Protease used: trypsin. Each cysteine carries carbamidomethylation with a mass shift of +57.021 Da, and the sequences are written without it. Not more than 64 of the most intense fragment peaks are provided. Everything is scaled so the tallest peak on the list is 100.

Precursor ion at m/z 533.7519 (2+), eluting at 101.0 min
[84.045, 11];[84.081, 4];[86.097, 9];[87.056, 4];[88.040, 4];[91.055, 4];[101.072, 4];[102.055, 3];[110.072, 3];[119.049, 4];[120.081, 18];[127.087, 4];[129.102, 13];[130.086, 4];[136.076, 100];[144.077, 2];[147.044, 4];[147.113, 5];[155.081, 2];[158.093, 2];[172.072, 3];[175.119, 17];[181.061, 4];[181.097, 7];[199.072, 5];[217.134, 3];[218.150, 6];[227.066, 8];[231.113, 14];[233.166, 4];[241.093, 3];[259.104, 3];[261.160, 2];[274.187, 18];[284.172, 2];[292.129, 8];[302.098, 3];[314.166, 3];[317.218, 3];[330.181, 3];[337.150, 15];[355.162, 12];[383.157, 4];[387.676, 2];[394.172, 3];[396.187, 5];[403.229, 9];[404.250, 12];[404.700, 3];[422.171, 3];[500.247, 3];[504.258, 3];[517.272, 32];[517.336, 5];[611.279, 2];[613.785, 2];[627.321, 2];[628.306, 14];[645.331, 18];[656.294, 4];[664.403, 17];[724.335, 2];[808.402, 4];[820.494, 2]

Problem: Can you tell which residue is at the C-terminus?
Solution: R (arginine).

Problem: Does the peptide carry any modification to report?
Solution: Yes; cyclisation to pyroglutamate on the N-terminus.

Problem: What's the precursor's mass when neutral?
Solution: With 1.00728 as the proton mass, (m/z − 1.00728) × 2 = 1065.489 Da.

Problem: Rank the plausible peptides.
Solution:
  [Gln->pyro-Glu]-QFYQNEVR (prob. 0.99)

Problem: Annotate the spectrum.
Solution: a1 84.045, immonium N 87.056, immonium Q 101.072, immonium E 102.055, immonium F 120.081, immonium Y 136.076, y1-NH3 158.093, y1 175.119, a2 231.113, y2 274.187, internal YQ 292.129, y5-H2O^2+ 314.166, a3 394.172, y6-NH3^2+ 396.187, y3 403.229, y6^2+ 404.700, b3 422.171, y4-NH3 500.247, y4 517.272, y5-H2O 627.321, y5-NH3 628.306, y5 645.331, y6 808.402
Probable second peptide in the scan: EDGVFISVAK [z=2] - y1 147.113, y2 218.150, b3 302.098, y3 317.218, y4 404.250, y5 517.336, y6 664.403, y8 820.494